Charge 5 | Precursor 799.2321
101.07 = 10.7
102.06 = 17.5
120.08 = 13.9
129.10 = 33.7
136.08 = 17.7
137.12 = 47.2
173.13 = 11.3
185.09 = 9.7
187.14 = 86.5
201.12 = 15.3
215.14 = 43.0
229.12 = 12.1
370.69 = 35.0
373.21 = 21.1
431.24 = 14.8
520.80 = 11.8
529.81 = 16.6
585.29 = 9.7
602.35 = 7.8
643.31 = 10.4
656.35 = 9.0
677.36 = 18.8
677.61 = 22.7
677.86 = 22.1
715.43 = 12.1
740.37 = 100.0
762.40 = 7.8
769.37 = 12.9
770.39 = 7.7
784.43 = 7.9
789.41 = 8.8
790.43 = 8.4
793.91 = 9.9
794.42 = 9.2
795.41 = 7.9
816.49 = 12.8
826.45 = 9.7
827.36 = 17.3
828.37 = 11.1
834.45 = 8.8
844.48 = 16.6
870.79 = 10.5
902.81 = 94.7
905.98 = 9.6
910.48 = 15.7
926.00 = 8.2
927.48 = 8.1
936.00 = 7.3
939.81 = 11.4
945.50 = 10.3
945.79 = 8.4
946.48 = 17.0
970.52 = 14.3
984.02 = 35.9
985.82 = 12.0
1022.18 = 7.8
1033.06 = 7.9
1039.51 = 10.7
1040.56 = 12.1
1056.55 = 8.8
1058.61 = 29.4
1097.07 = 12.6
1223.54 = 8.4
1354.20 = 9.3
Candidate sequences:
#1 TLTGKTITLEVEPSDTIENVKAKIQDKEGIPPDQQR, 0.90
Modifications: none | Mass error: +3.2 ppm | Matched intensity: 55% | Measured neutral mass: 3991.124 Da | Residues the ladder does not order: T1-L2, T3-G4, K5-T6, L9-E10, V11-E12, P13-I17, E18-V20, K21-A22, I24-K27, G29-I30, P32-D33, Q34-R36
Labelled peaks: imm Q at 101.07 | imm E at 102.06 | int. PS at 185.09 | a2 at 187.14 | int. EV-CO at 201.12 | b2 at 215.14 | int. EV at 229.12 | y6^2 at 370.69 | b4 at 373.21 | y3 at 431.24 | b10-H2O^2 at 520.80 | b10^2 at 529.81 | b6 at 602.35 | y5 at 643.31 | b7 at 715.43 | y6 at 740.37 | y13^2 at 762.40 | b15-H2O^2 at 784.43 | b8 at 816.49 | y14^2 at 826.45 | y24^3 at 902.81 | y8 at 910.48 | y16^2 at 926.00 | y9 at 1039.51 | b10 at 1058.61 | y19^2 at 1097.07

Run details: The sample derives from Homo sapiens. Conditions of this sample: material: cell lysate; method: SILAC, Q Exactive; silac pair: MCF-10A vs MCF-7. Digestion of the proteins employed trypsin. Method used for fragmentation: HCD.